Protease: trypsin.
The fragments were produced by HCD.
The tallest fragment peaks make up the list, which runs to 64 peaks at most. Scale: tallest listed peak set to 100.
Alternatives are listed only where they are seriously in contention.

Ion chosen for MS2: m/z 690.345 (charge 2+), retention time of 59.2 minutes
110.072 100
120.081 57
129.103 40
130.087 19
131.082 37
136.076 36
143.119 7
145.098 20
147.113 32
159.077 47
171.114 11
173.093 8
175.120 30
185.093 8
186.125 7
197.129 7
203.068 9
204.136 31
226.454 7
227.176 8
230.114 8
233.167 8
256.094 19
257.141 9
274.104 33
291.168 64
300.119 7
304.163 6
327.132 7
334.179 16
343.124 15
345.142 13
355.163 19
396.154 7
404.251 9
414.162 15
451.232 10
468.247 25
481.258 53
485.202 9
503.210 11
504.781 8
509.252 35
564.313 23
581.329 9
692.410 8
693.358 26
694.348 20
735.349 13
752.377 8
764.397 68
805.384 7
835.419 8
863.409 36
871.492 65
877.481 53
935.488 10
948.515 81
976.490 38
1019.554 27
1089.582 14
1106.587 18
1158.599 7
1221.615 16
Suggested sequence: SADSAALAELFER
Reliability: 99%
Formula: C59H94N16O22
Intensity explained: 43%
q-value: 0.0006
Neutral mass: 1378.675 Da
Termini: one end was not made by the enzyme
What each peak is: 948.515 is y8, 764.397 is y6, 120.081 is imm(F), 877.481 is y7, 159.077 is b2, 131.082 is a2, 274.104 is b3, 175.120 is y1, 1019.554 is y9, 693.358 is y5, 564.313 is y4, 256.094 is b3-H2O, 1106.587 is y10, 1221.615 is y11, 414.162 is b5-H2O, 343.124 is b4-H2O, 345.142 is internal ADSA, 503.210 is b6, 451.232 is y3, 203.068 is internal DS, 485.202 is b6-H2O, 230.114 is internal SAA, 304.163 is y2